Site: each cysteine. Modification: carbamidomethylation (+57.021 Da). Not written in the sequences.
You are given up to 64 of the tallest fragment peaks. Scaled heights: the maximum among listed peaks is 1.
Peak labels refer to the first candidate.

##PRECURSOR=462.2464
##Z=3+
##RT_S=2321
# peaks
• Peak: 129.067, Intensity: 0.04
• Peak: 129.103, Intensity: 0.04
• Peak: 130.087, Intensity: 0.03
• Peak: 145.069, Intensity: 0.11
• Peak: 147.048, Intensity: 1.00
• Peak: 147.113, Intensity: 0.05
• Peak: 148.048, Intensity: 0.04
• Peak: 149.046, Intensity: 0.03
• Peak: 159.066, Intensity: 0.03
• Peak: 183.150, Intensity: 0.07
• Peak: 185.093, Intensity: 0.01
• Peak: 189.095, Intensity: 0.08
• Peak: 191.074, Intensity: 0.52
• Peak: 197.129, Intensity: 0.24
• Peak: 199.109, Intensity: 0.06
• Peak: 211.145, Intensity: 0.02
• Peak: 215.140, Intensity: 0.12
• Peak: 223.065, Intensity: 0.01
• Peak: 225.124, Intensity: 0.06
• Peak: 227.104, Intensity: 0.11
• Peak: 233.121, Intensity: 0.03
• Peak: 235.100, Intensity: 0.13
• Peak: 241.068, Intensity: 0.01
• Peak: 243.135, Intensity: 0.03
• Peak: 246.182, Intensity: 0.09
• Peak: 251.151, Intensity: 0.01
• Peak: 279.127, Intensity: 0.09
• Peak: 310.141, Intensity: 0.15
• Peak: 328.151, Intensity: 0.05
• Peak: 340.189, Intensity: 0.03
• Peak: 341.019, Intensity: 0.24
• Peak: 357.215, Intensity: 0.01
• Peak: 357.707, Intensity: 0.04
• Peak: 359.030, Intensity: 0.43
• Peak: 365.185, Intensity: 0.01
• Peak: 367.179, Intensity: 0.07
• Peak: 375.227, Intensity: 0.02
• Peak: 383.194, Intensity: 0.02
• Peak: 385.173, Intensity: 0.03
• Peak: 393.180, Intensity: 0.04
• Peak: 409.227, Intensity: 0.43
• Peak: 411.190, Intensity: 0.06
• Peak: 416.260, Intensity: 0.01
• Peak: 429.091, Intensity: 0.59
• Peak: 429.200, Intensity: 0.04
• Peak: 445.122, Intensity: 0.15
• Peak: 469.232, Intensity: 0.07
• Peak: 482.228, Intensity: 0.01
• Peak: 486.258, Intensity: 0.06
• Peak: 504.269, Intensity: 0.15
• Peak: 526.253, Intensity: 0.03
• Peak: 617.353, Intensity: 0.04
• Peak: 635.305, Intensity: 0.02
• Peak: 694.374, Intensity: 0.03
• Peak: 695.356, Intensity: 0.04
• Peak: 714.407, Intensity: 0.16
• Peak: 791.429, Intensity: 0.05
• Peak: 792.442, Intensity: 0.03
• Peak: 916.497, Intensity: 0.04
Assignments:
147.113  y1 +K
246.182  y2 +V
375.227  y3 +E
504.269  y4 +E
617.353  y5 +I
714.407  y6 +P
357.707  y6++
916.497  y8 +TT
243.135  b2 +EI
340.189  b3 +P
469.232  b4 +E
129.103  y1-H2O
130.087  y1-NH3
357.215  y3-H2O
486.258  y4-H2O
225.124  b2-H2O
215.140  a2
Candidates, best first: {"EIPETTPIEEVK": "99%"}
Calculated mass: 1383.7133 Da; Precursor mass error: +2.9 ppm; Intensity explained: 17%; Source protein: La-related protein 4 (LARP4, Q71RC2); Residues: 205-216; Organism: Homo sapiens; Order not shown by the fragments: E1-I2

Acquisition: The sample was taken from Homo sapiens. The digesting enzyme was trypsin. Fragmentation | HCD.